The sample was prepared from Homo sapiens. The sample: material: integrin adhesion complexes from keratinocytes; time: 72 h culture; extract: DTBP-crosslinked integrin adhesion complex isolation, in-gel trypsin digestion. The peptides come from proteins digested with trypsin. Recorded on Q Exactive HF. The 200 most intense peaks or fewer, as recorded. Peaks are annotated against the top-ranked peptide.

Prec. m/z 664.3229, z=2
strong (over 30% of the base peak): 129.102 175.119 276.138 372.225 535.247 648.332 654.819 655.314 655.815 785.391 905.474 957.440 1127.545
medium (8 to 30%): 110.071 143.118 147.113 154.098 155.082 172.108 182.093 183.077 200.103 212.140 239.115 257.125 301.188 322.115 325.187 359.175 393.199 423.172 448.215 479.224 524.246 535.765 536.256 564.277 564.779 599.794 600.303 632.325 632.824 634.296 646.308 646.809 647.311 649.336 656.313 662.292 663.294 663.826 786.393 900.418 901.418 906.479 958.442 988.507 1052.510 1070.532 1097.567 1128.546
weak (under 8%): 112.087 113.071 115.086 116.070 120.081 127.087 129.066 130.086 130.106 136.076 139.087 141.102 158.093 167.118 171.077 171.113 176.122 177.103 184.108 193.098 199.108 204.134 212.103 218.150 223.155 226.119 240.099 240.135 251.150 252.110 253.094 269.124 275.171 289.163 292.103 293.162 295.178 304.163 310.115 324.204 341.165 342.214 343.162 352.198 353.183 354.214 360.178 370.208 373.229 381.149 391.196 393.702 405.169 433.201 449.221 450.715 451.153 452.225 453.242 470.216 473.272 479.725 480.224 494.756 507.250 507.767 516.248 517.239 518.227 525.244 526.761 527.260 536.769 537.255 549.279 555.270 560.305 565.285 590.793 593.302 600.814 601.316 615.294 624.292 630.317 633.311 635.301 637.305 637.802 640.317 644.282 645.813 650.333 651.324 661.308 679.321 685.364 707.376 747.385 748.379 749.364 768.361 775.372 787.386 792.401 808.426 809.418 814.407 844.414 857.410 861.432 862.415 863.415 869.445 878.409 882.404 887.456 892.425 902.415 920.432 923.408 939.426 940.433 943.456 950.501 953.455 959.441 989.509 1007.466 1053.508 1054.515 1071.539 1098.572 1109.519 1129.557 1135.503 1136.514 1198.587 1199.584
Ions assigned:
  147.11 y1 +K
  218.15 y2 +A
  275.17 y3 +G
  372.23 y4 +P
  473.27 y5 +T
  560.31 y6 +S
  707.38 y7 +F
  808.43 y8 +T
  905.47 y9 +P
  453.24 y9²⁺
  1052.51 y10 +M[+15.9949]
  526.76 y10²⁺
  276.14 b2 +M[+15.9949]K
  423.17 b3 +M[+15.9949]
  129.10 y1-H2O
  130.09 y1-NH3
  354.21 y4-H2O
  887.46 y9-H2O
  988.51 y10-CH4SO
  494.76 y10-CH4SO²⁺
  212.14 b2-CH4SO
  359.18 b3-CH4SO
  892.43 b8-CH4SO
  632.33 prec-CH4SO²⁺
  655.31 prec-H2O²⁺
  226.12 int. PGA
  343.16 int. STPG
  120.08 Imm-F
  130.11 y1-H2O iso1
  360.18 b3-CH4SO iso1
  373.23 y4 iso1
  527.26 y10²⁺ iso1
  632.82 prec-CH4SO²⁺ iso1
  655.82 prec-H2O²⁺ iso1
  656.31 prec-H2O²⁺ iso2
  906.48 y9 iso1
  989.51 y10-CH4SO iso1
  1053.51 y10 iso1
  1054.52 y10 iso2
Candidate sequences:
1. M[+15.9949]KM[+15.9949]PTFSTPGAK (prob. 0.99)
Elemental formula: C57H94N14O18S2 | Calculated monoisotopic mass: 1326.6312 Da | Error: +0.0 ppm | Explained intensity: 31% | Bond coverage: 10 of 11 | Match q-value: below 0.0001 | From protein: Neuroblast differentiation-associated protein AHNAK (AHNAK, Q09666) | Organism: Homo sapiens | Observed mass: 1326.631 Da | Stretches of unproven order: M1-K2